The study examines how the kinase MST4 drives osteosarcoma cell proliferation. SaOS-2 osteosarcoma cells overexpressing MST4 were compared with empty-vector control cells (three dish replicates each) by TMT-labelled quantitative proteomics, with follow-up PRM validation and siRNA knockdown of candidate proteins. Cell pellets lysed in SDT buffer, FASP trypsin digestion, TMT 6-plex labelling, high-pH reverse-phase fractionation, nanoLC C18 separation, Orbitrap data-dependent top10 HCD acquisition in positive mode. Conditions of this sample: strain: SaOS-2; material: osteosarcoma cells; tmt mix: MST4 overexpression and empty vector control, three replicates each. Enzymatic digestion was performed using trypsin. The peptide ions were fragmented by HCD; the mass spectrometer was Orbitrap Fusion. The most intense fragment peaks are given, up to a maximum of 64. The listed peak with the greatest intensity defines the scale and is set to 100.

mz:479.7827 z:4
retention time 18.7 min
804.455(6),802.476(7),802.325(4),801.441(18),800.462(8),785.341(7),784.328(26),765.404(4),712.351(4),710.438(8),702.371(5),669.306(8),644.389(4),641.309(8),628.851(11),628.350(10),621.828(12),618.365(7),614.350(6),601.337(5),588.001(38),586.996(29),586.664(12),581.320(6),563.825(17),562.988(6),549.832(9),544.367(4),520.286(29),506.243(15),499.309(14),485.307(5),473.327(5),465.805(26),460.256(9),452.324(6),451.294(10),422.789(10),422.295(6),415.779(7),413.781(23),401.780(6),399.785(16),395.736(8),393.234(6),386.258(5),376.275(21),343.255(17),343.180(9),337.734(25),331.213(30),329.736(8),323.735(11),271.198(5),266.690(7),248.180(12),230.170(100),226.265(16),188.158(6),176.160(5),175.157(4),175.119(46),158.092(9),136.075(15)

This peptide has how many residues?
The peptide is 10 residues long.

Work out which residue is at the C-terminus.
That is lysine (K).

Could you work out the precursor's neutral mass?
Computed: 1915.102 Da. Method: (m/z − 1.00728) × 4.

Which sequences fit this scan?
(tmt)-SK(tmt)PPEEEERK(tmt) [99%]

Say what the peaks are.
cleaved tag 230.170
y2++ 266.690
y3++ 331.213
b2++ 337.734
y1 376.275
b3++ 386.258
y4++ 395.736
y5++ 460.256
b5++ 499.309
b6++ 563.825
y8++ 621.828
b7++ 628.350
b7++ iso1 628.851
y3-NH3 644.389
y9++ 800.462